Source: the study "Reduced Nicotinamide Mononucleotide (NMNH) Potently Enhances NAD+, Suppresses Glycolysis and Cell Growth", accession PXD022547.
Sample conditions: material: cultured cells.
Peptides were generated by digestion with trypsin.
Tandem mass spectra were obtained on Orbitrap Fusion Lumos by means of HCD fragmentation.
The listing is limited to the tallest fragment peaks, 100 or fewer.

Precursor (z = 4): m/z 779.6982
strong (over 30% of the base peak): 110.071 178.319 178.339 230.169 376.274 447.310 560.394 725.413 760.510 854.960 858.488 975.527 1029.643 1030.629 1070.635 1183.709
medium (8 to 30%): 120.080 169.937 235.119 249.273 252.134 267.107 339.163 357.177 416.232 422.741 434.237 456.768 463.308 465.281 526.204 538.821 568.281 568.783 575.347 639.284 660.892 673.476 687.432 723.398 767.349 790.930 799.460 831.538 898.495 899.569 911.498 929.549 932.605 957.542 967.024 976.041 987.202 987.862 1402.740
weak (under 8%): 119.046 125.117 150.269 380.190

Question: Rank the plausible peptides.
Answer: LTK(+229.16)DGNVLLHEMQIQHPTASLIAK(+229.16)
Posterior probability: 0.99
Alternatives: nothing close

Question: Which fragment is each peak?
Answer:
| m/z | ion |
|---|---|
| 110.07 | Imm-H |
| 230.17 | cleaved tag |
| 235.12 | internal HP |
| 267.11 | internal HE |
| 357.18 | internal PTAS |
| 376.27 | y1 |
| 380.19 | internal LHE |
| 447.31 | y2 |
| 526.20 | internal HEMQ |
| 560.39 | y3 |
| 575.35 | y9-NH3^2+ |
| 660.89 | b10^2+ |
| 673.48 | y4 |
| 725.41 | b11^2+ |
| 760.51 | y5 |
| 790.93 | b12^2+ |
| 831.54 | y6 |
| 854.96 | b13^2+ |
| 858.49 | b6 |
| 898.50 | y14^2+ |
| 911.50 | b14^2+ |
| 932.61 | y7 |
| 957.54 | b7 |
| 967.02 | y15^2+ |
| 975.53 | b15^2+ |
| 1029.64 | y8 |
| 1070.64 | b8 |
| 1183.71 | b9 |